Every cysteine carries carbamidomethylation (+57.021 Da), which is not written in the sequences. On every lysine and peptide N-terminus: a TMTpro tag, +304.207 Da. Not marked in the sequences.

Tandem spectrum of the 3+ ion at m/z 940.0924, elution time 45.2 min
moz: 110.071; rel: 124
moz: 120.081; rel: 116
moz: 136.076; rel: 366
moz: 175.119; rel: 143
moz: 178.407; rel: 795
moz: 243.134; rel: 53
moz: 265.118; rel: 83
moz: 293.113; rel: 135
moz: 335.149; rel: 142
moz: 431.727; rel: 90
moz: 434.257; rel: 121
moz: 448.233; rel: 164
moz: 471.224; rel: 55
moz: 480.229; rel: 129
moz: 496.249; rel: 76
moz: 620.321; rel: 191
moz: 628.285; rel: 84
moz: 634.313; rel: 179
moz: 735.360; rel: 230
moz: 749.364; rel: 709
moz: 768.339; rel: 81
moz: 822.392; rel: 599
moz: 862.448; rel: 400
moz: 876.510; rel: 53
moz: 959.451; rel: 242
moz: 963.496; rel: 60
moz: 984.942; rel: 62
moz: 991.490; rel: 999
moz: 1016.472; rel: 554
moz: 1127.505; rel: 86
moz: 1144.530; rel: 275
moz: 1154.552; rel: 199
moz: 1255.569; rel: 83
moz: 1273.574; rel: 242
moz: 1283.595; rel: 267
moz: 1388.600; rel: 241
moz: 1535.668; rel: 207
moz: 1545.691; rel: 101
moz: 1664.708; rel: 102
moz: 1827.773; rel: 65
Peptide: EGEELEYEFDEQGHSTWLCR
Assignment confidence: almost certain
Modified residues: only the fixed ones
Elemental formula: C116[13C]7H177N29[15N]2O43S
Theoretical neutral mass: 2817.2513 Da
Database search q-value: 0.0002
Species: Homo sapiens
Annotated peaks: [(110.071, "immonium H"), (120.081, "immonium F"), (136.076, "immonium Y"), (175.119, "y1"), (243.134, "int EL"), (265.118, "int EY-CO"), (293.113, "int EY"), (335.149, "y2"), (434.257, "b1"), (448.233, "y3"), (471.224, "y7-H2O²⁺"), (480.229, "y7²⁺"), (620.321, "b3"), (628.285, "y10-H2O²⁺"), (634.313, "y4"), (735.360, "y5"), (749.364, "b4"), (768.339, "y12²⁺"), (822.392, "y6"), (862.448, "b5"), (959.451, "y7"), (963.496, "a6"), (991.490, "b6"), (1016.472, "y8"), (1127.505, "y9-NH3"), (1144.530, "y9"), (1154.552, "b7"), (1255.569, "y10-H2O"), (1273.574, "y10"), (1283.595, "b8"), (1388.600, "y11"), (1535.668, "y12"), (1545.691, "b10"), (1664.708, "y13"), (1827.773, "y14")]

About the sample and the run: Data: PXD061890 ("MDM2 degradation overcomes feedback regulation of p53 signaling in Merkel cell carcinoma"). The sample material stems from Homo sapiens. Proteolysis was carried out with trypsin. Which instrument and fragmentation? Orbitrap Fusion Lumos and HCD.